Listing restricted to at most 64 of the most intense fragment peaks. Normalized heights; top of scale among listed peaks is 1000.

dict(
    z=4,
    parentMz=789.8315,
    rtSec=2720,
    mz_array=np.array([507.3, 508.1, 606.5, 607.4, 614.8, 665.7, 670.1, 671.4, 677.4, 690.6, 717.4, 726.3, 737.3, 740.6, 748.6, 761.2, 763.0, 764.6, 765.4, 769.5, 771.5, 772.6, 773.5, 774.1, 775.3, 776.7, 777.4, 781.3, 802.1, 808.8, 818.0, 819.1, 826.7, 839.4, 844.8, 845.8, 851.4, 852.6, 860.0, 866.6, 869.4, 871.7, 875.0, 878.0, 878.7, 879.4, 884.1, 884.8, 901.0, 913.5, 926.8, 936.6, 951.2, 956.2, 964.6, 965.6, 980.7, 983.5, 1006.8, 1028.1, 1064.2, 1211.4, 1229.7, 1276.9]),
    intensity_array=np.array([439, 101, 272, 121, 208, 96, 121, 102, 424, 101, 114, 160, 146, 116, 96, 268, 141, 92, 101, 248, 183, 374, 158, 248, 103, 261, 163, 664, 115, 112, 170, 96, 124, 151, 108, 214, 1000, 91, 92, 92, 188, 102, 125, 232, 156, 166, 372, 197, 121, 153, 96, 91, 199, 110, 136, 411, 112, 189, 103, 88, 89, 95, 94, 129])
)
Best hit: GHN(+0.98)DGEDSLTHTDVSSFQTM(+15.99)DQMVSNMR
Chance of being right: 0.50
Lower-ranked matches: GHNDGEDSLTHTDVSSFQTM(+15.99)DQMVSNMR at M+1 (prob. 0.35)
A deamidated peptide is hard to tell from a heavier isotope of the unmodified one.
Protein match: Myeloid leukemia factor 1 (MLF1, P58340)
Fragment matches for the leading candidate: y4 507.3 | y4 M+1 508.1 | y5 606.5 | y5 M+1 607.4 | b19(3+) 677.4 | b7 726.3 | y6 737.3 | b14(2+) 740.6 | y14(2+) 839.4 | b23(3+) 851.4 | b24(3+) 884.1 | b17(2+) 901.0 | y8 980.7

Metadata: The sample was obtained from Homo sapiens. The protein sample was treated with trypsin for digestion. These are CID spectra acquired on LTQ Orbitrap Velos. Fragment tolerance: 0.5 m/z.